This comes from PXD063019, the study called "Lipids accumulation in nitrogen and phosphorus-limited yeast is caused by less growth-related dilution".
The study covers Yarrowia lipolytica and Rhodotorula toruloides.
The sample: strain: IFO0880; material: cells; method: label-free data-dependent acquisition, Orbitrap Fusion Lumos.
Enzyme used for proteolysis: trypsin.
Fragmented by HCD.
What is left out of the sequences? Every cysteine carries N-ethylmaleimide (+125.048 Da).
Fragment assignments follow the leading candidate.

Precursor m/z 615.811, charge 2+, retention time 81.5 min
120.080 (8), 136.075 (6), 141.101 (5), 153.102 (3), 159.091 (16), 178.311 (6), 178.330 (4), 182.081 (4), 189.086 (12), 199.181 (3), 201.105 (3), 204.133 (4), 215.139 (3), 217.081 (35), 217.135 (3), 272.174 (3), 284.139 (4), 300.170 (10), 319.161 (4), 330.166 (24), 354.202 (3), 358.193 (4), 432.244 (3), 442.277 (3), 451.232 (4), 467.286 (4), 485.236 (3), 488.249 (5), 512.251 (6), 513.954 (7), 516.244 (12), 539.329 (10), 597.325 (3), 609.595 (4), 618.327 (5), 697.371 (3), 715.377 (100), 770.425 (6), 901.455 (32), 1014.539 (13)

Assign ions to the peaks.
Imm-W	159.091
a2	189.086
y2	204.133
b2	217.081
internal-LW-CO	272.174
internal-WP	284.139
internal-LW	300.170
y3	319.161
b3	330.166
y6^2+	358.193
y4	432.244
y7^2+	451.232
a4	488.249
internal-PWLD	512.251
b4	516.244
y5	618.327
y6-H2O	697.371
y6	715.377
y7	901.455
y8	1014.539

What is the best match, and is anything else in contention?
SELWPWLDGK
Confidence: confident

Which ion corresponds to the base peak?
It is y6 at m/z 715.377: the last 6 residues (PWLDGK), charge 1+.

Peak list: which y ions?
y2, y3, y4, y5, y6, y7 and y8.

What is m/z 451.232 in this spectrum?
m/z 451.232 is assigned as y7^2+, that is, the last 7 residues (WPWLDGK), charge 2+.